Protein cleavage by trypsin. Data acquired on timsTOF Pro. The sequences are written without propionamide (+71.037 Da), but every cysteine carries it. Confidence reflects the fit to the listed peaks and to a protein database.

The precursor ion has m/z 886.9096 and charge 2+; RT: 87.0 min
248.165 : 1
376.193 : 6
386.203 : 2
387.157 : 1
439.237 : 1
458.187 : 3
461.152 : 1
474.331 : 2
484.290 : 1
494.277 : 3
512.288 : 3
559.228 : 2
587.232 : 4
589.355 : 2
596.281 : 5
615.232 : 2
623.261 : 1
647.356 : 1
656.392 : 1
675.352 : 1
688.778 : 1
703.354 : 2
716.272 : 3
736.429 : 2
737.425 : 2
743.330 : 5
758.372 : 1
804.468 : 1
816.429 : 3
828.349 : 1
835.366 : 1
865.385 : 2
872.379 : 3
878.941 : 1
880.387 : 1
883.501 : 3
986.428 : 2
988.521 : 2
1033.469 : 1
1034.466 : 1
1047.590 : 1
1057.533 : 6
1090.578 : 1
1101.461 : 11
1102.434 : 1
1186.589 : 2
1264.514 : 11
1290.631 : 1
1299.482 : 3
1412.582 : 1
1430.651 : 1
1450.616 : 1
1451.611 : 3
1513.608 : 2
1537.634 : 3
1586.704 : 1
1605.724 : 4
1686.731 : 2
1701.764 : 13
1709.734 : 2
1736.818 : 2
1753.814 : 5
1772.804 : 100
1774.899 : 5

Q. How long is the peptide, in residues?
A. It has 15 residues.

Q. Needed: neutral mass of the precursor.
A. Subtract 1.00728 from the m/z and multiply the result by 2: 1771.805 Da.

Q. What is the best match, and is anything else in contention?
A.
1) APSSDEECFFDLLTK: secure

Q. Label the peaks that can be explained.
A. 248.165 (y2 +TK); 474.331 (y4 +LL); 589.355 (y5 +D); 736.429 (y6 +F); 883.501 (y7 +F); 1057.533 (y8 +C); 1186.589 (y9 +E); 1430.651 (y11 +DE); 1701.764 (y14 +PSS); 458.187 (b5); 587.232 (b6 +E); 716.272 (b7 +E); 1299.482 (b11); 1412.582 (b12 +L); 1586.704 (y13-H2O); 1772.804 (precursor)